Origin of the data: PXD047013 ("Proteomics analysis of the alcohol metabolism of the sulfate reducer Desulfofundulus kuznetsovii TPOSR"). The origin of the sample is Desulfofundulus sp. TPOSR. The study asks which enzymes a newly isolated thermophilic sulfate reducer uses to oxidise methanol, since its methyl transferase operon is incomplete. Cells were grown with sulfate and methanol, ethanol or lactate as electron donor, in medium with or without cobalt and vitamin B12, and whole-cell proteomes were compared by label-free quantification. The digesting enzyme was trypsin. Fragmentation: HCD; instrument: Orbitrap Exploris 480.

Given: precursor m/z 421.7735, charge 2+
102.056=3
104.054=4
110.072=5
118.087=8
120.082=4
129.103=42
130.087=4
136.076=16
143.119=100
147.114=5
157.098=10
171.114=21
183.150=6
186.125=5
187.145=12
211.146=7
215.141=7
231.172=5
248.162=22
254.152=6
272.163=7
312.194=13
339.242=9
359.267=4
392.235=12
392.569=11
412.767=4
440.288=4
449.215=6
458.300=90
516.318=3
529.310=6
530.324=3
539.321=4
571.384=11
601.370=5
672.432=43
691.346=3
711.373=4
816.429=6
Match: GITLPITK
Match probability: 0.50
Other candidates: GITIPITK, probability 0.50
The I/L forms fit the peaks equally well.
Observed mass: 841.532 Da
Fragment assignments, assuming the first: y1 = 147.114, y2 = 248.162, y4 = 458.300, y5 = 571.384, y6 = 672.432, b2 = 171.114, b3 = 272.163, y1-H2O = 129.103, y1-NH3 = 130.087, y4-H2O = 440.288, b3-H2O = 254.152, a2 = 143.119, precursor-H2O(2+) = 412.767, internal LP-CO = 183.150, internal IT-CO = 187.145, internal LP = 211.146, internal IT = 215.141, internal TLP = 312.194